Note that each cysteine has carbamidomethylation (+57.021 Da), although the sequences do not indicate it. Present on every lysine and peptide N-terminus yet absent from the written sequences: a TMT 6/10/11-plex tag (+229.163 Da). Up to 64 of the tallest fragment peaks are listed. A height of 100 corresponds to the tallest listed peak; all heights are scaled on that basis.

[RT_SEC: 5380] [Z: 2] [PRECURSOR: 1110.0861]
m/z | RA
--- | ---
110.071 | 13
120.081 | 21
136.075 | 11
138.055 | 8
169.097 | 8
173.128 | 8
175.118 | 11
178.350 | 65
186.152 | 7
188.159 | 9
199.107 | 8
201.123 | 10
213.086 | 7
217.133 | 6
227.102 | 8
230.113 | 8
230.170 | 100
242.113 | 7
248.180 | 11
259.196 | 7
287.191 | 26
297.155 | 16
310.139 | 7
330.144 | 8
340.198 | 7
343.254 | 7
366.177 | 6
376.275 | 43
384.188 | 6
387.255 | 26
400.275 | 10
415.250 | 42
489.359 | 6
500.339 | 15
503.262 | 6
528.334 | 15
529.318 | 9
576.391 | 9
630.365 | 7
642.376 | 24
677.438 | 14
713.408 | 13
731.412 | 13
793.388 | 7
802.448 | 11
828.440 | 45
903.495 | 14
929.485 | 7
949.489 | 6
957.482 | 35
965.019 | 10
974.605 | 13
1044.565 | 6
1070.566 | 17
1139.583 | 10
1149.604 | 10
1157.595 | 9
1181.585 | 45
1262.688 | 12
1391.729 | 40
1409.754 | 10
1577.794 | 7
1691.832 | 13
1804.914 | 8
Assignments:
793.388 → y7
949.489 → y8 +R
1149.604 → y10 +SL
1262.688 → y11 +I
1391.729 → y12 +E
1577.794 → y14 +AD
1691.832 → y15 +N
1804.914 → y16 +L
287.191 → b1 +G
415.250 → b2 +Q
528.334 → b3 +L
642.376 → b4 +N
713.408 → b5 +A
828.440 → b6 +D
957.482 → b7 +E
1070.566 → b8 +I
1157.595 → b9 +S
1044.565 → y9-H2O
1139.583 → b9-H2O
1409.754 → b11-NH3
259.196 → a1
387.255 → a2
500.339 → a3
929.485 → a7
169.097 → int(PA)
173.128 → int(IS-CO)
201.123 → int(IS)
297.155 → int(PAQ)
384.188 → int(PAQS)
120.081 → imm(F)
230.170 → tag ion
Interpretation: GQLNADEISLRPAQSFLM, 99%
PTMs: only the fixed ones
Calculated monoisotopic mass: 2218.1619 Da
Error: -1.9 ppm
Backbone bonds with an ion: 11 of 17
Cleavage: one end was not made by the enzyme

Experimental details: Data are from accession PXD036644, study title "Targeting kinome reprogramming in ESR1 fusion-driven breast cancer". The study covers Homo sapiens and Mus musculus. The sample: material: patient-derived xenograft tumor; clinical group: ER-positive breast cancer; fraction: 04. The peptides result from digestion with trypsin. Fragmentation by HCD; spectra measured on LTQ Orbitrap.